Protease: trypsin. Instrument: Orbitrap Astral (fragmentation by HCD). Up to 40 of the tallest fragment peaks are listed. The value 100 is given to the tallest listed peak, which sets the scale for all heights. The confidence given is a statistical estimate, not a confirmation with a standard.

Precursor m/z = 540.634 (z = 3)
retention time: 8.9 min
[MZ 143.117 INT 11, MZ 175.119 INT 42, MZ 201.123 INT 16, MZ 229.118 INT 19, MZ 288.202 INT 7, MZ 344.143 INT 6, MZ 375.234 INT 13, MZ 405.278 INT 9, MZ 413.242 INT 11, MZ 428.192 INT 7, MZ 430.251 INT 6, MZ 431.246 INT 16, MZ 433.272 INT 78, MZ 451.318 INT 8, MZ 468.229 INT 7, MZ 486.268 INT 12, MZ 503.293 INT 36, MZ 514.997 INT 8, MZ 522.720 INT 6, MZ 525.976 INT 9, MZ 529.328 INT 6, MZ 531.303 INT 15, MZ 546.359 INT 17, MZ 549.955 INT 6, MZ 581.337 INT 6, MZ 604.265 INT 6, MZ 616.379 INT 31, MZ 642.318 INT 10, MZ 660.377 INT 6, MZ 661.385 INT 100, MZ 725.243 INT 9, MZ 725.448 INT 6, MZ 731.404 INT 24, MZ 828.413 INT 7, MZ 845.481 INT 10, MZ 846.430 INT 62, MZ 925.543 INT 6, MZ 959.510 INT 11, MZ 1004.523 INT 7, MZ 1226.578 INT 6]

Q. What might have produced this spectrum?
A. [+304.2071]-QLDIDDLQSIR [99%]

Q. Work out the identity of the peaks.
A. y1 = 175.119, y2 = 288.202, y3 = 375.234, y4 = 503.293, y5 = 616.379, y6 = 731.404, y7 = 846.430, y8 = 959.510, b1 = 433.272, b2 = 546.359, b3 = 661.385, b6 = 1004.523, y4-17 = 486.268, y7-18 = 828.413, b2-17 = 529.328, a1 = 405.278, SI internal = 201.123, LD internal = 229.118, DID internal = 344.143

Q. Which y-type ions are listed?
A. y1, y2, y3, y4, y5, y6, y7 and y8.

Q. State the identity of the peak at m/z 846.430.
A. m/z 846.430 is assigned as y7, that is, the last 7 residues (DDLQSIR), charge 1+.